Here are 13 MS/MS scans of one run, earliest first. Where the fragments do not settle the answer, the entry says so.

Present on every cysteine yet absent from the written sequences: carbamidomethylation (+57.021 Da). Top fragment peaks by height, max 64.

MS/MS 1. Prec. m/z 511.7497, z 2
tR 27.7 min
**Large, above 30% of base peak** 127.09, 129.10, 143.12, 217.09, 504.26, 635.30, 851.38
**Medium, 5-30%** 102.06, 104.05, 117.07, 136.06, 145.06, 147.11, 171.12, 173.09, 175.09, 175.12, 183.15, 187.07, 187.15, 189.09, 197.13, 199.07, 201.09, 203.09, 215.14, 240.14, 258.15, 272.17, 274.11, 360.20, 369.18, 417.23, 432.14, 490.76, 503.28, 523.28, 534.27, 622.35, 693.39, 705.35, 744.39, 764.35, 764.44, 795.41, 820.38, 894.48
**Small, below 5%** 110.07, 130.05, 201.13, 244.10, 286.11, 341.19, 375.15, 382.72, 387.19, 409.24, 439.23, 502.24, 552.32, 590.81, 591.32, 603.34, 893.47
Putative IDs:
1. GISEMSGGQR at M+1 - 99%
Annotation: imm(E) 102.06 | imm(M) 104.05 | int SG-CO 117.07 | a2 143.12 | int SG 145.06 | b2 171.12 | y1 175.12 | int SE-CO 189.09 | int SE-H2O 199.07 | int IS 201.13 | int SE 217.09 | b3-H2O 240.14 | b3 258.15 | y3 360.20 | b4-H2O 369.18 | y4 417.23 | precursor-H2O++ 502.24 | y5 504.26 | y6 635.30 | y7 764.35 | y8 851.38

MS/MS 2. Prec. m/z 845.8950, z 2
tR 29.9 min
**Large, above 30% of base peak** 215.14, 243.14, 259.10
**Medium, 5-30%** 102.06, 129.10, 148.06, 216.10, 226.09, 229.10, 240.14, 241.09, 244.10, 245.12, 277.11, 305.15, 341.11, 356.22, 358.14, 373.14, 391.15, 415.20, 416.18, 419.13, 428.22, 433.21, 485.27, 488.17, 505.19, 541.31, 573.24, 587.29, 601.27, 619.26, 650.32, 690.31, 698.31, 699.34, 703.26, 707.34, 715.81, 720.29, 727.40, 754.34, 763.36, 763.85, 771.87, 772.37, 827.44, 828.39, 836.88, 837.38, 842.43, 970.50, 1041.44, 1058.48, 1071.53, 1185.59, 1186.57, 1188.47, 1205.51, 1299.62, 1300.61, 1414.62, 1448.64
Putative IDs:
1. IELEKNDQTNNNEE at M+1 - 99%
Annotation: imm(E) 102.06 | y1 148.06 | a2 215.14 | int TN 216.10 | int NN 229.10 | b2 243.14 | int DQ 244.10 | y2-H2O 259.10 | y2 277.11 | b3 356.22 | int NDQ 358.14 | y3-H2O 373.14 | y3 391.15 | b4 485.27 | y4-NH3 488.17 | y4 505.19 | b11++ 650.32 | y6-NH3 703.26 | b12++ 707.34 | y12-NH3++ 715.81 | y6 720.29 | b6 727.40 | b13-NH3++ 763.36 | b13++ 771.87 | b13++ isotope 772.37 | precursor-NH3++ 836.88 | precursor-NH3++ isotope 837.38 | b7 842.43 | b8 970.50 | b9 1071.53 | b10 1185.59 | y10-NH3 1188.47 | y10 1205.51 | b11 1299.62 | b11 isotope 1300.61

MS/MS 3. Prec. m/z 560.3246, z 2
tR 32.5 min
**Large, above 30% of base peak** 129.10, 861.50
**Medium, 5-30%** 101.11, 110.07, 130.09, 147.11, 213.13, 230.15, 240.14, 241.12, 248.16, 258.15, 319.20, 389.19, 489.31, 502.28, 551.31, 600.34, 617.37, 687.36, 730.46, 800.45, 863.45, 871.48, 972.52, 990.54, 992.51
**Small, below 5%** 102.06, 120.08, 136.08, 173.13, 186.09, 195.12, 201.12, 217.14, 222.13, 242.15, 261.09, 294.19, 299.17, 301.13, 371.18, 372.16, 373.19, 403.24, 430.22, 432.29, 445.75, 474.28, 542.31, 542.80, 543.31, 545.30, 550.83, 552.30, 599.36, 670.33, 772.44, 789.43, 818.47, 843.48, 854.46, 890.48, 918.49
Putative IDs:
1. KEMIQGIATK at M+1 - 99%
Annotation: a1 101.11 | imm(E) 102.06 | y1-H2O 129.10 | y1-NH3 130.09 | y1 147.11 | int QG 186.09 | a2 230.15 | b2-H2O 240.14 | b2-NH3 241.12 | int IQ 242.15 | y2 248.16 | b2 258.15 | int EM 261.09 | int IQG 299.17 | y3 319.20 | b3-H2O 371.18 | b3-NH3 372.16 | int MIQ 373.19 | b3 389.19 | int MIQG 430.22 | y4 432.29 | a4 474.28 | y5 489.31 | b4 502.28 | precursor-NH3++ 551.31 | y6-H2O 599.36 | y6-NH3 600.34 | y6 617.37 | b6-NH3 670.33 | b6 687.36 | y7 730.46 | b7 800.45 | b8-NH3 854.46 | y8 861.50 | b8 871.48 | b9 972.52 | y9 990.54

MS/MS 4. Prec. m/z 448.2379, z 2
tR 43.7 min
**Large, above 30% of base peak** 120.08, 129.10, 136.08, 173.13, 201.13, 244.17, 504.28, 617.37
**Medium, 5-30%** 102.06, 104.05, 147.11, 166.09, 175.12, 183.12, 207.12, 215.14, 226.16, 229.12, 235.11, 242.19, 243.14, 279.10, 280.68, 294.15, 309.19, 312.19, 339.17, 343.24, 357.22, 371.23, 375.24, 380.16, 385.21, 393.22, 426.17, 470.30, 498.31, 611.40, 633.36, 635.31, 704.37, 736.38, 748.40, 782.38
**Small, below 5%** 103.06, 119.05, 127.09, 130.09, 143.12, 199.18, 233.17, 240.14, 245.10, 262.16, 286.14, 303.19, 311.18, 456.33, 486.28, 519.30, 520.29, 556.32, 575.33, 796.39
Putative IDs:
1. IKEVYN[-17.0265]F - 75%
Annotation: imm(E) 102.06 | imm(F) 120.08 | imm(Y) 136.08 | y1 166.09 | b2 242.19 | y2-H2O 245.10 | a3 343.24 | int KEV 357.22 | b3 371.23 | y3 426.17 | b4 470.30 | y6 782.38

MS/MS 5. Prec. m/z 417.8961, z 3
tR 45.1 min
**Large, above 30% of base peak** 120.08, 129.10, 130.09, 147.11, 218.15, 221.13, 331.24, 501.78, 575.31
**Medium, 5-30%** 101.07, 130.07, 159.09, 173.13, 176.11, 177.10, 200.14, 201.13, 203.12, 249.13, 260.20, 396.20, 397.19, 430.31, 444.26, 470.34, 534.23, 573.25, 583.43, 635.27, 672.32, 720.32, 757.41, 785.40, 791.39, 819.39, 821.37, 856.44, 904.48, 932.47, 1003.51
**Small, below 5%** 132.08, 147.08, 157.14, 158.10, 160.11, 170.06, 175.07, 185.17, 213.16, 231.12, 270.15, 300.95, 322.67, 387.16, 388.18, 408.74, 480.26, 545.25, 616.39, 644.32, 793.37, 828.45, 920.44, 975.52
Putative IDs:
1. TFDRDWVLAK at M+1 - 99%
Annotation: imm(F) 120.08 | y1-H2O 129.10 | y1-NH3 130.09 | y1 147.11 | imm(W) 159.09 | int VL-CO 185.17 | y2-H2O 200.14 | y2-NH3 201.13 | int VL 213.16 | y2 218.15 | a2 221.13 | b2-H2O 231.12 | b2 249.13 | y3 331.24 | int DRD 387.16 | y4 430.31 | y7++ 444.26 | y8++ 501.78 | int FDRD 534.23 | int DRDW 573.25 | y9++ 575.31 | y5 616.39 | a6 793.37 | b6 821.37 | b7 920.44

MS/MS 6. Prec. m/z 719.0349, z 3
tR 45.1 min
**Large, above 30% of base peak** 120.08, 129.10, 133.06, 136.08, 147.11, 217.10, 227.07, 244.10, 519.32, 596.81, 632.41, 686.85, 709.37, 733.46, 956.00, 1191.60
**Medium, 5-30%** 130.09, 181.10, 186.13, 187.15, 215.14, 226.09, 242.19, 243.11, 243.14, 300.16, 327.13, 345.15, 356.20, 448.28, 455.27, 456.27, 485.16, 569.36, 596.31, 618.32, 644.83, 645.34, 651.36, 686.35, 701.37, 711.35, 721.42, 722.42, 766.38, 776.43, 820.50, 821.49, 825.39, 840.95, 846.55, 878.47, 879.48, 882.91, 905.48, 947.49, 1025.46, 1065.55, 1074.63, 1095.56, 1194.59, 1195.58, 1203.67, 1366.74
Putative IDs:
1. DQTEEGKYEGGNLTLASTLK at M+1 - 99%
Annotation: y1-H2O 129.10 | y1-NH3 130.09 | imm(Y) 136.08 | y1 147.11 | b2-H2O 226.09 | b2-NH3 227.07 | y2-H2O 242.19 | b2 244.10 | b3-H2O 327.13 | b3 345.15 | y4 448.28 | y5 519.32 | y6 632.41 | y7 733.46 | y15++ 776.43 | y16++ 840.95 | y8 846.55 | y17++ 905.48 | y18-NH3++ 947.49 | y18++ 956.00 | y11 1074.63 | y12 1203.67 | y13 1366.74

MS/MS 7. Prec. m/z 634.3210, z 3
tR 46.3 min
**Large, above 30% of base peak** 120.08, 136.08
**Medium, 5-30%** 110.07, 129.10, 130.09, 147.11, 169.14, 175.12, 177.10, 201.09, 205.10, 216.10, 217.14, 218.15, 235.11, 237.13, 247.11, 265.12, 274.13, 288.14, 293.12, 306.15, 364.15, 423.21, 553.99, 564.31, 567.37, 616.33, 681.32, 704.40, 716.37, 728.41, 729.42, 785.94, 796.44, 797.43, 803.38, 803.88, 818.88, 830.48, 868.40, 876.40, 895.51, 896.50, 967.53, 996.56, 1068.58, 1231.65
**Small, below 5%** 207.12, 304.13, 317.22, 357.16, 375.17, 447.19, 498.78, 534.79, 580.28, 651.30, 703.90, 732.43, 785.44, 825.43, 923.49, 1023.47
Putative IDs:
1. FGTYAEYTAVDDHLVAK at M+1 - 99%
Annotation: imm(H) 110.07 | imm(F) 120.08 | y1-H2O 129.10 | y1-NH3 130.09 | imm(Y) 136.08 | y1 147.11 | a2 177.10 | int AE 201.09 | b2 205.10 | int YA-CO 207.12 | y2 218.15 | int YA 235.11 | int TY-CO 237.13 | int TY-H2O 247.11 | int TY 265.12 | b3-H2O 288.14 | int EY 293.12 | b3 306.15 | y3 317.22 | int YAE 364.15 | y10++ 534.79 | y5 567.37 | y11++ 616.33 | y13++ 716.37 | y7 797.43 | y8 896.50 | y9 967.53 | y10 1068.58 | y11 1231.65

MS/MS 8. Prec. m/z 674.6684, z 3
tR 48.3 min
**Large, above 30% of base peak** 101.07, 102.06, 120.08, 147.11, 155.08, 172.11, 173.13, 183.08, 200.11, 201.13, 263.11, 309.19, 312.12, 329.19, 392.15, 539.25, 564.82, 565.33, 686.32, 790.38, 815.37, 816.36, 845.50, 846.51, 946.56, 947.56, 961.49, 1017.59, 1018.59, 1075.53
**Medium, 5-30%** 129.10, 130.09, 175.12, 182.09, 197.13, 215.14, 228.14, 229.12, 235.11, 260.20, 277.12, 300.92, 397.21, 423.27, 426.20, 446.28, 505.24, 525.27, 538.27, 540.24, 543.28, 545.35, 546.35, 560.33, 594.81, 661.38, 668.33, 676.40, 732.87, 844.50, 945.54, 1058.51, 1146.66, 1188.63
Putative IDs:
1. QAEIDFEINGNETHYLK at M+1 - 99%
Annotation: a1 101.07 | imm(E) 102.06 | imm(F) 120.08 | y1-H2O 129.10 | y1-NH3 130.09 | y1 147.11 | a2 172.11 | b2-H2O 182.09 | b2-NH3 183.08 | b2 200.11 | y2 260.20 | b3-NH3 312.12 | int DFE 392.15 | y3 423.27 | int EIDF 505.24 | y9++ 538.27 | b5-H2O 539.25 | b5-NH3 540.24 | y4 560.33 | y10++ 594.81 | y5 661.38 | precursor-H2O+++ 668.33 | b6-H2O 686.32 | y12++ 732.87 | y13++ 790.38 | b7-H2O 815.37 | y8 961.49 | y9-NH3 1058.51 | y9 1075.53

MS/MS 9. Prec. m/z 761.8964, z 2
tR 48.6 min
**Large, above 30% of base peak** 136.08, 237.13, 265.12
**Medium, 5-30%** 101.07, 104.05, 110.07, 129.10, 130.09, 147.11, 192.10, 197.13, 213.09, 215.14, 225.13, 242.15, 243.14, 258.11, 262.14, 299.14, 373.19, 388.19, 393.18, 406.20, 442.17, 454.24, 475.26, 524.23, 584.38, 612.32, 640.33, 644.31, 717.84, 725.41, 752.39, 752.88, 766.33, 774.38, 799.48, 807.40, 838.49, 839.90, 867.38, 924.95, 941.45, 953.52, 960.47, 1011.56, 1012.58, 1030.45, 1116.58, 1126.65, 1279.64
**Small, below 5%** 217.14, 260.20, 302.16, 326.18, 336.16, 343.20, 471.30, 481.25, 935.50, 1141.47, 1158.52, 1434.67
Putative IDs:
1. ELYYDIIHQAEK at M+1 - 99%
Annotation: imm(Q) 101.07 | imm(H) 110.07 | y1-H2O 129.10 | y1-NH3 130.09 | imm(Y) 136.08 | y1 147.11 | a2 215.14 | b2-H2O 225.13 | b2 243.14 | b3-H2O 388.19 | b3 406.20 | int YYD 442.17 | y4 475.26 | y5 612.32 | y10++ 640.33 | y6 725.41 | precursor-H2O++ 752.39 | precursor-NH3++ 752.88 | y7 838.49 | y8-H2O 935.50 | y8 953.52 | y9 1116.58 | y10 1279.64

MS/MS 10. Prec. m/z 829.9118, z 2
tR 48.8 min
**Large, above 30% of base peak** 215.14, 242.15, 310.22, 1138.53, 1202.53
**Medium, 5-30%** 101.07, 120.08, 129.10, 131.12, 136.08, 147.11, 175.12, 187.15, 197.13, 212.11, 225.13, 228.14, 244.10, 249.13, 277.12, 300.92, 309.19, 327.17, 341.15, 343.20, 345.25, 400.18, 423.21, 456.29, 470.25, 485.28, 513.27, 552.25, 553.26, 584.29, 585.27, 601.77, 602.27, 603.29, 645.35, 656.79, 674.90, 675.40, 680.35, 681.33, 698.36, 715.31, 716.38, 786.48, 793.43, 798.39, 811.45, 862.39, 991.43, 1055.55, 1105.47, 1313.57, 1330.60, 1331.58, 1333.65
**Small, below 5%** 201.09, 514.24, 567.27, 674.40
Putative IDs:
1. LTIQPNEFYEM[+15.9949]TR at M+1 - 99%
Annotation: imm(Q) 101.07 | imm(F) 120.08 | imm(Y) 136.08 | y1 175.12 | a2 187.15 | b2-H2O 197.13 | int PN 212.11 | b2 215.14 | int IQ 242.15 | int NE 244.10 | int EF-CO 249.13 | int EF 277.12 | b3-H2O 310.22 | int PNE 341.15 | int TIQ 343.20 | y3 423.21 | b4 456.29 | y4 552.25 | y9++ 601.77 | y9++ isotope 602.27 | y10-H2O++ 656.79 | y5 715.31 | y6-CH4SO 798.39 | y6 862.39 | y7 991.43 | y8 1105.47 | y9-CH4SO 1138.53 | y9 1202.53 | y10-NH3 1313.57 | y10 1330.60

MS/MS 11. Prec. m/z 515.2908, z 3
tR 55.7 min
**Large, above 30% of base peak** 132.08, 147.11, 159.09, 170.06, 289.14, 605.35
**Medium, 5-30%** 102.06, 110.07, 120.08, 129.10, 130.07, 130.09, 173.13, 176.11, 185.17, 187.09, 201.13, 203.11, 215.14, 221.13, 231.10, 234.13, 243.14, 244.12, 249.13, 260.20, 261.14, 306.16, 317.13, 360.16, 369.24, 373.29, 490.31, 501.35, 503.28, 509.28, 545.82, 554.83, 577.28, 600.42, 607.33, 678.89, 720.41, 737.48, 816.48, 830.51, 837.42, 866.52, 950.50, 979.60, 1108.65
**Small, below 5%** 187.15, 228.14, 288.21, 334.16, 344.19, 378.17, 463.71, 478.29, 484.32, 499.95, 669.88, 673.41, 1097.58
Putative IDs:
1. WFTELEHVQLLK at M+1 - 99%
Annotation: imm(E) 102.06 | imm(H) 110.07 | imm(F) 120.08 | y1-H2O 129.10 | y1-NH3 130.09 | y1 147.11 | imm(W) 159.09 | y3++ 187.15 | int EL-CO 215.14 | int FT-CO 221.13 | int VQ 228.14 | int EL 243.14 | int FT 249.13 | y2 260.20 | a2 306.16 | b2 334.16 | int TEL 344.19 | int FTE-H2O 360.16 | y6++ 369.24 | y3 373.29 | int FTE 378.17 | int HVQL 478.29 | y4-NH3 484.32 | y8++ 490.31 | y4 501.35 | precursor-NH3+++ 509.28 | y9-H2O++ 545.82 | y9++ 554.83 | b9-NH3++ 577.28 | y5 600.42 | y10++ 605.35 | y11-H2O++ 669.88 | y11++ 678.89 | y6 737.48 | y7 866.52 | y8 979.60 | y9 1108.65

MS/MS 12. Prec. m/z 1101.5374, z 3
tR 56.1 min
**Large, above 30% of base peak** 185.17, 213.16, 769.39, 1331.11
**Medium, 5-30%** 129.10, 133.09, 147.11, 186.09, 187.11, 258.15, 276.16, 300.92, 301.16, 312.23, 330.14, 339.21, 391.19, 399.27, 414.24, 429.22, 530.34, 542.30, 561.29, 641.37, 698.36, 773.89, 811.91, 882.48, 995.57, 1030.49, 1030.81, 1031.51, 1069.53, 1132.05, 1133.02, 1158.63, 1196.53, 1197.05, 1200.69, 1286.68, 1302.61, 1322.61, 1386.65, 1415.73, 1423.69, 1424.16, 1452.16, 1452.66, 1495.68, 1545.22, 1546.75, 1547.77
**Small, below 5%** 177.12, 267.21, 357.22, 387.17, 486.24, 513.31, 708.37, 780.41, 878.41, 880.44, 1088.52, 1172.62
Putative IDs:
1. VIVSGGQGPDESDTEANVMEQYLIAHGIDEK at M+1 - 99%
Annotation: y1-H2O 129.10 | y1 147.11 | a2 185.17 | int GQ 186.09 | int VS 187.11 | b2 213.16 | y2-H2O 258.15 | y2 276.16 | int VSGG 301.16 | b3 312.23 | int SGGQ 330.14 | int IVSG 357.22 | y3 391.19 | b4 399.27 | b6 513.31 | y5 561.29 | b7 641.37 | y6 698.36 | y12++ 708.37 | y7 769.39 | y13++ 773.89 | y15++ 880.44 | y8 882.48 | y9 995.57 | y29+++ 1030.49 | y19++ 1088.52 | y20++ 1132.05 | y10 1158.63 | y11 1286.68 | y23++ 1302.61 | y24-NH3++ 1322.61 | y24++ 1331.11 | y25-NH3++ 1386.65 | y12 1415.73 | y27++ 1452.16 | y27++ isotope 1452.66 | y28++ 1495.68 | y29++ 1545.22

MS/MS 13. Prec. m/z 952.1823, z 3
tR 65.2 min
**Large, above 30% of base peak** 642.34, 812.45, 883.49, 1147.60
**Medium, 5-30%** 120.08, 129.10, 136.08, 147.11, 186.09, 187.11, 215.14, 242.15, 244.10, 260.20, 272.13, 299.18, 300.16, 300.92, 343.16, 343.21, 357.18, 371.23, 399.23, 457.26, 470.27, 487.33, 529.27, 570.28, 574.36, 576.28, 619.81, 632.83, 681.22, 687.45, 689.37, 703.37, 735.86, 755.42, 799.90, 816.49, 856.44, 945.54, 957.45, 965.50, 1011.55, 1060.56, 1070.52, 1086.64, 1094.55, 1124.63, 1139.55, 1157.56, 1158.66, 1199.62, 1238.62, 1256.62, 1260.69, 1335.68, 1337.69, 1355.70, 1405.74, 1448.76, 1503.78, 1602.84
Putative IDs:
1. ANIETSDIQQVIFGNVLQAGLGQNPAR at M+1 - 85%
Annotation: imm(F) 120.08 | b2 186.09 | int AGL 242.15 | b3 299.18 | y3 343.21 | int NIE 357.18 | y4 457.26 | b5 529.27 | y6 642.34 | y7 755.42 | y8 812.45 | y9 883.49 | y10 1011.55 | y11 1124.63

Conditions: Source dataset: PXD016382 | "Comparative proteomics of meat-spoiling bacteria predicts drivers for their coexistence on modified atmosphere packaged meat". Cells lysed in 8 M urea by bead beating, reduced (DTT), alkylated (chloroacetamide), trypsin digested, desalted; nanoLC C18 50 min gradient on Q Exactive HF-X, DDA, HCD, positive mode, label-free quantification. Recorded for this sample: material: bacterial cells; medium: meat simulation medium; time: exponential growth phase. Digested with trypsin. Instrument used: Q Exactive HF-X. Fragmentation used: HCD.